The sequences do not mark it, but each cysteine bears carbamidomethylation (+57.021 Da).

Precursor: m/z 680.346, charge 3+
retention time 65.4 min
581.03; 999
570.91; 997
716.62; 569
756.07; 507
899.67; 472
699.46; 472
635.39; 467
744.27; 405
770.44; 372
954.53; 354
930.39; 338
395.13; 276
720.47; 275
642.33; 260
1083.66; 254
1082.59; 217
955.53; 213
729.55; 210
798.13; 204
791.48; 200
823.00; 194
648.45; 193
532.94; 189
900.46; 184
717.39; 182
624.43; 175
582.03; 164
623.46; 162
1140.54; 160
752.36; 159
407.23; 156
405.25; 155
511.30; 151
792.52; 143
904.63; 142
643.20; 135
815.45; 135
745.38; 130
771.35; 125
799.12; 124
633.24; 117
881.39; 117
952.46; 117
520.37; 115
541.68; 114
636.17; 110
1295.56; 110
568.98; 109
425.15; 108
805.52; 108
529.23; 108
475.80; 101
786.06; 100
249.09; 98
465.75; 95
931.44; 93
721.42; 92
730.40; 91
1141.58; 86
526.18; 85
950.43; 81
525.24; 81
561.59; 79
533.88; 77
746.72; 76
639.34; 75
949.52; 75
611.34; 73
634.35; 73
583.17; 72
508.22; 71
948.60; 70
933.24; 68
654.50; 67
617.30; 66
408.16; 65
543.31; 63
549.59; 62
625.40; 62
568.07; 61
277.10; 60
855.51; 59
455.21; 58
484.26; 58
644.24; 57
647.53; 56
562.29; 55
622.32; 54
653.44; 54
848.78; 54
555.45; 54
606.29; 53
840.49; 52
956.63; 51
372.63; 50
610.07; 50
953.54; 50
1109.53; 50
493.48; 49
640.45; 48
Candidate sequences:
  AAVTSVLGAEPIDAYWYGR (99%)
Calculated monoisotopic mass: 2038.0160 Da
Matched intensity: 45%
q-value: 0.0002
Taxon: Trypanosoma cruzi
Neutral mass: 2038.016 Da
Residues whose order the peaks leave open: A1-V3, T4-S5, G8-A9, P11-I12, Y15-W16, G18-R19
Matched peaks: y(5)^2 372.63; y(3) 395.13; y(7)^2 465.75; b(6)-18 511.30; b(6) 529.23; b(12)^2 555.45; y(9)^2 570.91; b(7)-18 624.43; b(7)-18 iso1 625.40; y(10)^2 635.39; b(14)-18^2 639.34; b(7) 642.33; b(7) iso1 643.20; b(14)^2 648.45; y(12)^2 or b(8) 699.46; y(5) 744.27; y(5) iso1 745.38; b(9)-18 752.36; y(13)^2 756.07; b(9) 770.44; b(9) iso1 771.35; y(14)^2 805.52; y(6) 815.45; b(16)^2 823.00; y(16)^2 899.67; b(17)^2 904.63; y(7) 930.39; y(7) iso1 931.44; b(12) 1109.53; y(9) 1140.54; y(9) iso1 1141.58; b(14) 1295.56

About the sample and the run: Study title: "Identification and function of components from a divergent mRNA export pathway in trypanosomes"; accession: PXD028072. Sampled organism(s): Trypanosoma cruzi Dm28c. The sample: strain: Dm28c; genotype: wild type. Digest: trypsin. Instrument of acquisition: LTQ Orbitrap XL ETD. Fragments were measured at unit resolution, so match them within 0.5 m/z.